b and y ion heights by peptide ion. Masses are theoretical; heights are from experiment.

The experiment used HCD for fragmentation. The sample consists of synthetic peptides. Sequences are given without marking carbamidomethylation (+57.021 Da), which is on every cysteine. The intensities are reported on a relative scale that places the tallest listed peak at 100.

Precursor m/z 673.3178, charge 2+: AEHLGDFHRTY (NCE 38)
182.08, int 19.5 [y1]
338.15, int 100.0 [b3]
439.23, int 13.4 [y3]
454.21, int 7.6 [b8 2+]
504.75, int 14.4 [y8 2+]
573.28, int 9.5 [y9 2+]
576.29, int 17.4 [y4]
723.36, int 78.0 [y5]
838.38, int 11.7 [y6]
895.41, int 98.2 [y7]
1008.49, int 77.1 [y8]
1145.55, int 6.0 [y9]

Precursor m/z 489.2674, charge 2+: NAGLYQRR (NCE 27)
175.12, int 100.0 [y1]
186.09, int 66.2 [b2]
356.19, int 23.3 [b4]
396.73, int 25.8 [y6 2+]
432.25, int 42.6 [y7 2+]
792.45, int 31.2 [y6]
803.42, int 40.0 [b7]

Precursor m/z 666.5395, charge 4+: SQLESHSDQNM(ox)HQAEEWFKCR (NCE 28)
175.12, int 2.9 [y1]
216.10, int 58.8 [b2]
329.18, int 12.6 [b3]
398.70, int 9.3 [y5 2+]
458.22, int 3.1 [b4]
563.26, int 3.6 [y8 2+]
593.93, int 2.9 [y13 3+]
610.31, int 11.9 [y4]
627.29, int 8.2 [y9 2+]
637.26, int 7.9 [b11 2+]
661.28, int 14.1 [y15 3+]
682.32, int 3.1 [b6]
695.82, int 11.1 [y10 2+]
706.97, int 15.8 [y16 3+]
735.98, int 22.2 [y17 3+]
778.99, int 26.3 [y18 3+]
816.69, int 100.0 [y19 3+]
934.38, int 10.7 [b16 2+]
947.90, int 3.3 [y14 2+]
991.42, int 4.3 [y15 2+]

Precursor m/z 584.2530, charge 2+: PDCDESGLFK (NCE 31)
147.11, int 47.2 [y1]
213.09, int 67.5 [b2]
294.18, int 46.2 [y2]
373.12, int 21.4 [b3]
407.27, int 6.0 [y3]
464.29, int 13.4 [y4]
478.21, int 7.0 [y8 2+]
488.14, int 24.4 [b4]
551.32, int 25.6 [y5]
617.19, int 12.8 [b5]
680.36, int 24.6 [y6]
704.22, int 2.9 [b6]
761.24, int 12.9 [b7]
795.39, int 28.8 [y7]
874.32, int 12.2 [b8]
955.42, int 68.7 [y8]
1021.39, int 2.8 [b9]
1070.45, int 100.0 [y9]

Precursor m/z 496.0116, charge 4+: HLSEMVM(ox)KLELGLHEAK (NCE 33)
147.11, int 53.5 [y1]
218.15, int 39.5 [y2]
242.63, int 43.4 [y4 2+]
251.15, int 100.0 [b2]
299.17, int 9.2 [y5 2+]
347.19, int 9.1 [y3]
384.22, int 30.2 [y7 2+]
467.22, int 93.2 [b4]
484.25, int 72.3 [y4]
505.29, int 20.3 [y9 2+]
569.33, int 31.8 [y10 2+]
597.34, int 19.4 [y5]
598.27, int 93.3 [b5]
607.80, int 6.6 [b10 2+]
642.85, int 16.9 [y11 2+]
654.36, int 63.7 [y6]
692.39, int 7.6 [y12 2+]
692.85, int 9.8 [b12 2+]
697.33, int 64.3 [b6]
749.39, int 10.8 [b13 2+]
767.44, int 38.7 [y7]
844.37, int 20.0 [b7]
896.48, int 37.0 [y8]
1009.57, int 30.2 [y9]

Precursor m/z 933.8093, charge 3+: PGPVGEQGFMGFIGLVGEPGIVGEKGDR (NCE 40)
155.08, int 31.8 [b2]
175.12, int 37.2 [y1]
252.13, int 4.6 [b3]
290.15, int 2.5 [y2]
331.17, int 2.6 [y6 2+]
347.17, int 11.1 [y3]
351.20, int 26.6 [b4]
380.70, int 5.2 [y7 2+]
408.22, int 10.3 [b5]
437.24, int 2.9 [y8 2+]
465.75, int 6.1 [y9 2+]
475.26, int 25.7 [y4]
514.28, int 29.4 [y10 2+]
537.27, int 18.9 [b6]
604.30, int 5.2 [y5]
607.31, int 1.0 [y12 2+]
661.33, int 37.4 [y6]
665.33, int 12.2 [b7]
722.35, int 10.5 [b8]
760.39, int 33.4 [y7]
869.42, int 19.4 [b9]
873.48, int 6.1 [y8]
930.50, int 16.9 [y9]
1000.46, int 9.5 [b10]
1027.55, int 100.0 [y10]
1057.48, int 30.2 [b11]
1156.60, int 6.2 [y11]
1196.60, int 4.0 [y23 2+]
1204.55, int 26.7 [b12]
1213.62, int 46.4 [y12]
1312.69, int 16.8 [y13]
1317.63, int 3.4 [b13]
1374.65, int 10.5 [b14]
1425.77, int 2.3 [y14]
1482.79, int 10.5 [y15]
1487.74, int 1.2 [b15]
1595.88, int 2.1 [y16]

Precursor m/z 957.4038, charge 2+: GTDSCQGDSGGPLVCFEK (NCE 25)
147.11, int 8.3 [y1]
159.08, int 2.2 [b2]
274.10, int 1.2 [b3]
276.16, int 9.1 [y2]
361.14, int 7.1 [b4]
423.22, int 18.4 [y3]
521.17, int 8.1 [b5]
583.25, int 100.0 [y4]
649.22, int 9.7 [b6]
682.32, int 22.3 [y5]
697.32, int 2.3 [y13 2+]
706.25, int 4.5 [b7]
777.34, int 14.5 [y14 2+]
795.41, int 1.2 [y6]
820.86, int 8.2 [y15 2+]
821.27, int 11.0 [b8]
878.37, int 5.1 [y16 2+]
892.46, int 21.4 [y7]
908.31, int 5.4 [b9]
949.48, int 18.4 [y8]
965.33, int 4.1 [b10]
1006.50, int 29.3 [y9]
1022.35, int 6.1 [b11]
1093.53, int 33.5 [y10]
1208.56, int 16.7 [y11]
1232.48, int 6.7 [b13]
1265.58, int 59.3 [y12]
1331.55, int 23.9 [b14]
1393.64, int 18.6 [y13]
1491.58, int 3.3 [b15]
1553.67, int 4.9 [y14]
1638.65, int 2.1 [b16]
1640.70, int 0.8 [y15]
1767.69, int 2.9 [b17]